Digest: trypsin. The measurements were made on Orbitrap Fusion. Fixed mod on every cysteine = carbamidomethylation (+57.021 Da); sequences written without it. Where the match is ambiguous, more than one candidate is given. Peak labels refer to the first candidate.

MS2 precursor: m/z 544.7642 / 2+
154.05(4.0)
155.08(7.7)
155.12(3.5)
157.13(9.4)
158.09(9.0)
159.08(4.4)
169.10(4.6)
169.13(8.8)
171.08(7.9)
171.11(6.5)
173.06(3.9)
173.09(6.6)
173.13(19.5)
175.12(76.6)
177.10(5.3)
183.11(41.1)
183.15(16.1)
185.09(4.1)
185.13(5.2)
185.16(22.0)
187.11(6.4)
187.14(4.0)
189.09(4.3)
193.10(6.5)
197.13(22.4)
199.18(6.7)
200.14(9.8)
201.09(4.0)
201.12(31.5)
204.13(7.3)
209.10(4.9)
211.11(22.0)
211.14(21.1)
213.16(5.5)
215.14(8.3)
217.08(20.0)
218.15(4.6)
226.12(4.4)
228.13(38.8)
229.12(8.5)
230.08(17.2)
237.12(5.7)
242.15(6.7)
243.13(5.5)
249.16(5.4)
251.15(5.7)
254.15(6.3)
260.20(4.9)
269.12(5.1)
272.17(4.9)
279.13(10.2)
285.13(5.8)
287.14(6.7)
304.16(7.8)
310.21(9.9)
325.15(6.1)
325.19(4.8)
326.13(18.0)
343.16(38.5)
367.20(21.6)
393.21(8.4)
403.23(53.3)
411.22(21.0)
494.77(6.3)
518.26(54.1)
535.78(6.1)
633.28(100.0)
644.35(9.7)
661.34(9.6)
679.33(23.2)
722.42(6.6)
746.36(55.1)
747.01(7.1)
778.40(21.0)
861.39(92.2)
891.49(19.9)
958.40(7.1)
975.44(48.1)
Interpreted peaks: 175.12 [y1]; 304.16 [y2]; 403.23 [y3]; 518.26 [y4]; 633.28 [y5]; 746.36 [y6]; 861.39 [y7]; 975.44 [y8]; 228.13 [b2]; 343.16 [b3]; 158.09 [y1-NH3]; 287.14 [y2-NH3]; 958.40 [y8-NH3]; 211.11 [b2-NH3]; 325.15 [b3-H2O]; 326.13 [b3-NH3]; 200.14 [a2]; 201.12 [internal DI-CO]; 229.12 [internal DI]; 230.08 [internal ND]
Peptide: LNDIDDVER
How sure: near certain
PTMs: none; Calculated mass: 1087.5146 Da; Precursor mass error: -0.7 ppm; Bonds covered: 8 of 8; Precursor neutral mass: 1087.514 Da; Order not fixed by the main ion series: none